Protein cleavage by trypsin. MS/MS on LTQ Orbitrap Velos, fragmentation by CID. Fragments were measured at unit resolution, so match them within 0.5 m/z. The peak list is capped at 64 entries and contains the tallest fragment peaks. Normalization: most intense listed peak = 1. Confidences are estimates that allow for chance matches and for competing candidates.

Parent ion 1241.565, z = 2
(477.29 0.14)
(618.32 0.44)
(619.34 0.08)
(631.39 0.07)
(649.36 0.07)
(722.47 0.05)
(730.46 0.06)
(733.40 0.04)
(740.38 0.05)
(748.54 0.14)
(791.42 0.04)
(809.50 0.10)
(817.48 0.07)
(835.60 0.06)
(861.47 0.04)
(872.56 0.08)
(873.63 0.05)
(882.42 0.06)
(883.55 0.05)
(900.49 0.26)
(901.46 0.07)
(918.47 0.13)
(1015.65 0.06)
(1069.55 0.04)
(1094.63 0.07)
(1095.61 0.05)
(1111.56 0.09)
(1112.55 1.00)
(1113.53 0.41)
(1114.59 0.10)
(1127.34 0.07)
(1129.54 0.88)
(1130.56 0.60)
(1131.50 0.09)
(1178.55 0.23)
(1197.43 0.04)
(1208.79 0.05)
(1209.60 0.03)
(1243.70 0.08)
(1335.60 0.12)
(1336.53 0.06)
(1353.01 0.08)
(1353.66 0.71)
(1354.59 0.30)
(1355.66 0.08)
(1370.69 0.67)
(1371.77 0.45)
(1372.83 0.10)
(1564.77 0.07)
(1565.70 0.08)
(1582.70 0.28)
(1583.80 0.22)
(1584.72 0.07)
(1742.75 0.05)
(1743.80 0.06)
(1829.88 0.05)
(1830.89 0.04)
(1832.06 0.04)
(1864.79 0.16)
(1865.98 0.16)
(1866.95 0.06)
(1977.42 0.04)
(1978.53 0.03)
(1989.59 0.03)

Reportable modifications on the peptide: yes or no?
Yes. On the peptide: an iTRAQ 8-plex tag on the N-terminus, carbamidomethylation on C3 and carbamidomethylation on C5.

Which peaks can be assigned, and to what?
y6 = 618.32, y7 +D = 733.40, y8 +Q = 861.47, y9 +G = 918.47, y11 +PN = 1129.54, y13 +LQ = 1370.69, y15 +PD = 1582.70, y16 +C[+57.0215] = 1742.75, y17 +S = 1829.88, b4 = 740.38, b5 +C[+57.0215] = 900.49, b7 +PD = 1112.55, b9 +LQ = 1353.66, b14 = 1864.79, y11-H2O = 1111.56, b4-H2O = 722.47, b5-H2O = 882.42, b9-H2O = 1335.60, a8 = 1197.43, y6 isotope = 619.34, b7 isotope = 1113.53, y11 isotope = 1130.56, b9 isotope = 1354.59, y13 isotope = 1371.77, y15 isotope = 1583.80, y16 isotope = 1743.80, y17 isotope = 1830.89, b14 isotope = 1865.98

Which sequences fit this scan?
[+304.2054]-STC[+57.0215]SC[+57.0215]PDLQPNGQDLGESGR
Probability correct: 0.99
Other possibilities: none close

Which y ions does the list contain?
y6, y7, y8, y9, y11, y13, y15, y16 and y17.

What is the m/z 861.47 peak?
m/z 861.47 is y8: the last 8 residues (QDLGESGR), charge 1+.

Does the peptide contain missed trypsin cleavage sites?
None.